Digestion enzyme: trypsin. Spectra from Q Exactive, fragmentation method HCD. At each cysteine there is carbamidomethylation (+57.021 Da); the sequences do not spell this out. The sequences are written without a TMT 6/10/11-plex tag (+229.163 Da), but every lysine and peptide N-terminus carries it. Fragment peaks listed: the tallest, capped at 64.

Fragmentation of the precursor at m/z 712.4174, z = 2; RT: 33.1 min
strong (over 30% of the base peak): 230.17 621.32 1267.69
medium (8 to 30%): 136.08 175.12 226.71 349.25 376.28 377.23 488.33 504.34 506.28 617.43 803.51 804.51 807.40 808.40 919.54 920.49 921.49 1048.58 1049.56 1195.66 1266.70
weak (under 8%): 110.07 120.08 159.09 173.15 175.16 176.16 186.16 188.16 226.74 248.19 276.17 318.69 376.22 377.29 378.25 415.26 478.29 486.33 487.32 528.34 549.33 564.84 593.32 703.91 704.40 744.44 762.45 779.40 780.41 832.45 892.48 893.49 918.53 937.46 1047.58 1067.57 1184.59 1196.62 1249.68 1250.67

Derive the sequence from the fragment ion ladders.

The precursor appears at m/z 712.4174 with charge 2+; its neutral mass is 1422.820 Da.

y series, C-terminal end first, starting from the mass of water plus a proton (19.018):
y1 376.28: +357.26 = K(+229.16)
y2 504.34: +128.06 = Q
y3 617.43: +113.09 = L/I
y4 803.51: +186.08 = W
y5 918.53: +115.02 = D
y6 1047.58: +129.05 = E
Going from the last y ion to the whole peptide (MH+): 376.25 = F with the terminal +229.16

The b ions, taken from the N-terminus, build up from a proton (1.007):
b2 506.28: +505.27 = a gap that fits E + F, after taking off the terminal +229.16 (order open)
b3 621.32: +115.04 = D
b4 807.40: +186.08 = W
b5 920.49: +113.09 = L/I
Mass difference, last b ion to MH+ minus H2O: 485.33 = a gap that fits K(+229.16) + Q (order open)

Calculated mass 1422.791 Da; matched peptide FEDWIQK. The steps do not tell L from I, so the letters chosen there are not shown by the ladders.

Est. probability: 99%
Annotation:
  230.17 cleaved tag
  621.32 b3
  504.34 y2
  376.28 y1
  807.40 b4
  803.51 y4
  617.43 y3
  506.28 b2
  920.49 b5
  349.25 a1
  120.08 imm. F
  478.29 a2
  159.09 imm. W
  377.29 y1 M+1
  487.32 y2-NH3
  779.40 a4
  593.32 a3
  918.53 y5
  703.91 parent-NH3^2
  892.48 a5
  1047.58 y6
  486.33 y2-H2O